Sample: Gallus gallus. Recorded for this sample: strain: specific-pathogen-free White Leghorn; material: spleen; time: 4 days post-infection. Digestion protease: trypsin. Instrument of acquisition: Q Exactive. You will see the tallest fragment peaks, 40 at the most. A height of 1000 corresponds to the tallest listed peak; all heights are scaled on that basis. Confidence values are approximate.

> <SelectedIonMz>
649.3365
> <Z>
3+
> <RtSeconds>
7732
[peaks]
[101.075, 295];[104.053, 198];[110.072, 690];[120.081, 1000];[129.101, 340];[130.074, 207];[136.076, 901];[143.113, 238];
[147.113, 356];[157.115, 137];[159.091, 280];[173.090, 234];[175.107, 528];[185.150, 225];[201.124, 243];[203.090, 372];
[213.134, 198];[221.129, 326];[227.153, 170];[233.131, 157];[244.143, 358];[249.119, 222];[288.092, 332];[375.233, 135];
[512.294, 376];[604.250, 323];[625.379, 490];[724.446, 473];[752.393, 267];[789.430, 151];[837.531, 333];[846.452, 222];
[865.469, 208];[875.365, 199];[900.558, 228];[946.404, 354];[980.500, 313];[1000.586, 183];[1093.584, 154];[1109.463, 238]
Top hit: HGDFFVGDAYLVLHTVR
Match probability: 99%
PTMs: none | Theoretical neutral mass: 1944.9846 Da | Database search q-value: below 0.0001 | Species: Gallus gallus | Neutral mass: 1944.988 Da
Fragment ions: imm F (120.08) | imm Y (136.08) | imm H (110.07) | y5 (625.38) | y6 (724.45) | y4 (512.29) | b9 (946.40) | y7 (837.53) | b5 (604.25) | TV internal (201.12) | b10 (1109.46) | b8 (875.37) | y8 (1000.59) | y3 (375.23)